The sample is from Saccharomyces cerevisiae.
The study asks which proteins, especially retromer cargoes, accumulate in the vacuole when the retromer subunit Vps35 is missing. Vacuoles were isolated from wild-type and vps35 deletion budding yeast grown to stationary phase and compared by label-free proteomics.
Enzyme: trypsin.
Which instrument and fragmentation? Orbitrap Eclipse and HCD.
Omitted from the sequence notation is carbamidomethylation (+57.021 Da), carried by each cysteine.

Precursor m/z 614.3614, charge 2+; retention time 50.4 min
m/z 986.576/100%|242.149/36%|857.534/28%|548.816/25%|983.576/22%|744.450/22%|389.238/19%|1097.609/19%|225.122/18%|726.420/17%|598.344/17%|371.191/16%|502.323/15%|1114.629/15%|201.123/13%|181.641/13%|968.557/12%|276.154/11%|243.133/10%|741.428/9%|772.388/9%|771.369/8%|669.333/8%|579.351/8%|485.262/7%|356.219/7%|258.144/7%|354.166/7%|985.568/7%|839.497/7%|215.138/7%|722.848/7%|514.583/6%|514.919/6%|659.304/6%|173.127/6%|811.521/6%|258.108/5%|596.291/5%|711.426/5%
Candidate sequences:
1) IQELELLIEK 99%
Modified residues: none; Calculated mass: 1226.7122 Da; Share of listed intensity explained: 68%; Backbone bonds with an ion: 7 of 9; From protein: PtdIns3K complex I subunit atg38 (ATG38, Q05789); Residues: 68-77; Observed mass: 1226.708 Da; Stretches of unproven order: E5-L6, E9-K10
Peak assignments:
m/z 986.576/100% = y8|242.149/36% = b2|857.534/28% = y7|548.816/25% = y9-18^2|983.576/22% = ?|744.450/22% = y6|389.238/19% = y3|1097.609/19% = y9-17|225.122/18% = b2-17|726.420/17% = ?|598.344/17% = ?|371.191/16% = b3|502.323/15% = y4|1114.629/15% = y9|201.123/13% = ?|181.641/13% = ?|968.557/12% = y8-18|276.154/11% = y2|243.133/10% = int(EL)|741.428/9% = ?|772.388/9% = ?|771.369/8% = ?|669.333/8% = ?|579.351/8% = ?|485.262/7% = int(ELEL)|356.219/7% = int(LEL)|258.144/7% = y2-18|354.166/7% = b3-17|985.568/7% = ?|839.497/7% = ?|215.138/7% = int(EL-28)|722.848/7% = ?|514.583/6% = ?|514.919/6% = ?|659.304/6% = ?|173.127/6% = ?|811.521/6% = ?|258.108/5% = int(QE)|596.291/5% = b5-17|711.426/5% = ?